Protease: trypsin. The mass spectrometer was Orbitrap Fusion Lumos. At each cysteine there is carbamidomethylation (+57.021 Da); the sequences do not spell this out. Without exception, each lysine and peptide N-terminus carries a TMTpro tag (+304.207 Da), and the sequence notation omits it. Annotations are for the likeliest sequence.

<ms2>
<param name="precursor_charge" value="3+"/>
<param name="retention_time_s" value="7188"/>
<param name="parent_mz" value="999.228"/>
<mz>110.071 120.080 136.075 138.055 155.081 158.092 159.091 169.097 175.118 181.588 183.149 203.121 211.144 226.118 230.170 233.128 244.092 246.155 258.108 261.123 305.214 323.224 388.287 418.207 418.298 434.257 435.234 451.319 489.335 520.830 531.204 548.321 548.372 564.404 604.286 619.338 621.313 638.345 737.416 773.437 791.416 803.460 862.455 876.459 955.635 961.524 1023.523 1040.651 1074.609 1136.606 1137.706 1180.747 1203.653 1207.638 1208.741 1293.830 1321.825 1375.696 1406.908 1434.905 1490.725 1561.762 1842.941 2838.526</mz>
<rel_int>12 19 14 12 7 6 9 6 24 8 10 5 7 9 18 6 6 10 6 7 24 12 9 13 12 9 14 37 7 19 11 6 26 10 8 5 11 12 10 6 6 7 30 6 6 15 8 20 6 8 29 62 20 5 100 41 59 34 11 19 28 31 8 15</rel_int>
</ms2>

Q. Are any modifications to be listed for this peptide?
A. Yes, namely deamidation on N14.

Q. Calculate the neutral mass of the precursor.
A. From (m/z − 1.00728) × 3 we get 2994.662 Da.

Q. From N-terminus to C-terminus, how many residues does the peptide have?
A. Length: 26 residues.

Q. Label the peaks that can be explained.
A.
  175.118 y1+
  435.234 y3+
  621.313 y4+
  791.416 y6+
  862.455 y7+
  961.524 y8+
  1074.609 y9+
  1203.653 y10+
  1375.696 y12+
  1490.725 y13+
  1561.762 y14+
  418.298 b1+
  1040.651 b8+
  520.830 b8++
  1137.706 b9+
  1208.741 b10+
  1321.825 b11+
  1434.905 b12+
  158.092 y1-NH3+
  418.207 y3-NH3+
  604.286 y4-NH3+
  1180.747 a10+
  1293.830 a11+
  1406.908 a12+
  155.081 int. PG
  169.097 int. PA
  226.118 int. AGP
  233.128 int. PY-CO
  244.092 int. AN[Deamidated]G
  261.123 int. PY
  136.075 immonium Y
  159.091 immonium W
  305.214 whole tag

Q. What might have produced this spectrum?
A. LRPGLAAGPALIAN[Deamidated]GDELVAAVWPYR (0.99)

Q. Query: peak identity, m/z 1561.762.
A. The peak at m/z 1561.762 belongs to y14+, i.e. the last 14 residues (ANGDELVAAVWPYR), charge 1+.

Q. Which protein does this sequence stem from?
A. Endoplasmic reticulum transmembrane helix translocase (Atp13a1, Q9EPE9), residues 29 to 54 (not unique: other genes encoding it, 1).